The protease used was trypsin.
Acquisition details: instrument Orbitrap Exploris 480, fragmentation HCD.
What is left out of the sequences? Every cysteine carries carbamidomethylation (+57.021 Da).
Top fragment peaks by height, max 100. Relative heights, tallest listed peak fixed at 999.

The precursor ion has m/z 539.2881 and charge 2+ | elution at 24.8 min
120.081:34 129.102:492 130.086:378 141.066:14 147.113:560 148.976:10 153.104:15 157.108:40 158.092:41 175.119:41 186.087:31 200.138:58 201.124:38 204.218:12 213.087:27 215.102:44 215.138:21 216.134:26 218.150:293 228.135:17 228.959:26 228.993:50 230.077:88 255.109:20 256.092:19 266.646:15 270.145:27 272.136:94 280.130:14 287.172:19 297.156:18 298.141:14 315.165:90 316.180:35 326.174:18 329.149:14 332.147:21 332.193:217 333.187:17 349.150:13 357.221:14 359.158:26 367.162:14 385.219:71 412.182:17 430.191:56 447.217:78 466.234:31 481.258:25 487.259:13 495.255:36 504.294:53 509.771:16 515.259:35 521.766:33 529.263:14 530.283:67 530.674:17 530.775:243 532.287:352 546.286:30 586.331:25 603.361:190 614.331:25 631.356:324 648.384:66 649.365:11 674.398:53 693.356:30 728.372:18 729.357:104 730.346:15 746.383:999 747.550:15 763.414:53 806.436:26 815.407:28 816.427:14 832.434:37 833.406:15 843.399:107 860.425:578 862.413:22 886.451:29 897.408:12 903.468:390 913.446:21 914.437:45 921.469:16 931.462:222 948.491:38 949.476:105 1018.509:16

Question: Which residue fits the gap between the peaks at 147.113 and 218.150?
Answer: Observed 71.037, residue mass 71.037, matched to alanine (A).

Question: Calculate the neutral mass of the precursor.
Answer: From (m/z − 1.00728) × 2 we get 1076.562 Da.

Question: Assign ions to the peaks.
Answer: 147.113 (y1 +K); 218.150 (y2 +A); 332.193 (y3 +N); 447.217 (y4 +D); 546.286 (y5 +V); 693.356 (y6 +F); 806.436 (y7 +L); 921.469 (y8 +D); 272.136 (b2 +RD); 385.219 (b3 +L); 532.287 (b4 +F); 266.646 (b4 2+); 631.356 (b5 +V); 316.180 (b5 2+); 746.383 (b6 +D); 860.425 (b7 +N); 931.462 (b8 +A); 466.234 (b8 2+); 129.102 (y1-H2O); 130.086 (y1-NH3); 200.138 (y2-H2O); 201.124 (y2-NH3); 315.165 (y3-NH3); 430.191 (y4-NH3); 529.263 (y5-NH3); 903.468 (y8-H2O); 255.109 (b2-NH3); 515.259 (b4-NH3); 614.331 (b5-NH3); 728.372 (b6-H2O); 729.357 (b6-NH3); 843.399 (b7-NH3); 913.446 (b8-H2O); 914.437 (b8-NH3); 357.221 (a3); 504.294 (a4); 603.361 (a5); 832.434 (a7); 530.283 (precursor-H2O 2+); 530.775 (precursor-NH3 2+); 158.092 (internal NA-CO); 186.087 (internal NA); 215.102 (internal VD); 230.077 (internal DN); 120.081 (F immonium)

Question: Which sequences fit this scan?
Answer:
* RDLFVDNAK 99%

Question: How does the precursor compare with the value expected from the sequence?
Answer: The m/z calculates to 539.2880, so the error is +0.2 ppm.

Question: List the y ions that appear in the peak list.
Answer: y1, y2, y3, y4, y5, y6, y7 and y8.